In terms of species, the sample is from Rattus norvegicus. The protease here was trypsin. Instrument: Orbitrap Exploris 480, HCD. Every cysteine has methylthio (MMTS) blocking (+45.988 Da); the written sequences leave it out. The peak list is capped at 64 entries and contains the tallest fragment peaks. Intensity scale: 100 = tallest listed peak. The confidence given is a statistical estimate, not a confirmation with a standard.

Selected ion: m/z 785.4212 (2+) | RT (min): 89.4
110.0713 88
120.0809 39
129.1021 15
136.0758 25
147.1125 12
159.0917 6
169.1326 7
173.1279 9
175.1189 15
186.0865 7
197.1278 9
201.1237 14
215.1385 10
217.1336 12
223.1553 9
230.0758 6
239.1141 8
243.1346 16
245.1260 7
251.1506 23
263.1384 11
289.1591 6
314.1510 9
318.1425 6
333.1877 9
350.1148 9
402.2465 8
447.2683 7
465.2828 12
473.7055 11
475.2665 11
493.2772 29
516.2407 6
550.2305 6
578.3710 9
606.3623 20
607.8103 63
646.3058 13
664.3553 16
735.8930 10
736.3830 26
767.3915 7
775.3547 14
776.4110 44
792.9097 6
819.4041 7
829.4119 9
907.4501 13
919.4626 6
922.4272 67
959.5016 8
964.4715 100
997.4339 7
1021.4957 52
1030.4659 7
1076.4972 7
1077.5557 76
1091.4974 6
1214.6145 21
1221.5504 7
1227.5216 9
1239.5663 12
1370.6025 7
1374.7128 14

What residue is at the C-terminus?
Arginine, symbol R.

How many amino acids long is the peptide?
Peptide length = 14 residues.

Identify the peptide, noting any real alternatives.
ELLHLGCNVVIASR (confidence 99%)

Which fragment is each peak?
y1 175.1189
y3 333.1877
y8 907.4501
y9 964.4715
y10 1077.5557
y11 1214.6145
y11++ 607.8103
y12++ 664.3553
b2 243.1346
b4 493.2772
b5 606.3623
y2-NH3 245.1260
b4-H2O 475.2665
a2 215.1385
a4 465.2828
a5 578.3710
precursor-H2O++ 776.4110
int. LH-CO 223.1553
int. LH 251.1506
H immonium 110.0713

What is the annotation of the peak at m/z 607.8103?
m/z 607.8103 is identified as y11++, representing the last 11 residues (HLGCNVVIASR), charge 2+.